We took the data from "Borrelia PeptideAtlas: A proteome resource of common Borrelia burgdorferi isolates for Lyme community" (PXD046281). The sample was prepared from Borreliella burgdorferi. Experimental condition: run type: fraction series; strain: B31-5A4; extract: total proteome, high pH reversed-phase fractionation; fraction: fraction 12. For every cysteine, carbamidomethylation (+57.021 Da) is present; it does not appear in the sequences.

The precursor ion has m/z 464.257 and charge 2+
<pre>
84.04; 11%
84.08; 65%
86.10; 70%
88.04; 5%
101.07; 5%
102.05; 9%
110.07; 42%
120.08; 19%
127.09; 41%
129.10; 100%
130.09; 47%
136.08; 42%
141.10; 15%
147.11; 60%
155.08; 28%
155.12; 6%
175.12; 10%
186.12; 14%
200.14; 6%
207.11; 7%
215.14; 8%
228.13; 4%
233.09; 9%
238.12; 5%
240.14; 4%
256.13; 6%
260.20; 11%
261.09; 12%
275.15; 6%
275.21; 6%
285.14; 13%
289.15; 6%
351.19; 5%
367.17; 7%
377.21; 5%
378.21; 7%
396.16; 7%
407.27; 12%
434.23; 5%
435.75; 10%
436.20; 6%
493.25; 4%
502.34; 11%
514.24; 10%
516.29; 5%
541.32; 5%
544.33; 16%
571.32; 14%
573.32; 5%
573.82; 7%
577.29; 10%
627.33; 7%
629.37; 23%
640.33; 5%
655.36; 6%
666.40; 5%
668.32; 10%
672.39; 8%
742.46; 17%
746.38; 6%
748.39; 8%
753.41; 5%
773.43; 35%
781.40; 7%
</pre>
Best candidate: KKPS[Phospho]FIK
Estimated confidence: 99%
Alternative assignments: none
Modifications: phosphorylation on S4; Explained intensity: 42%; Backbone bonds with an ion: 3 of 6
Fragment matches: y1-H2O (129.10) | Imm-L/I (86.10) | Imm-K-NH3 (84.08) | y1 (147.11) | y1-NH3 (130.09) | Imm-F (120.08) | y3 (407.27) | y2 (260.20) | b5 (668.32) | b6 (781.40) | a5 (640.33) | a6 (753.41)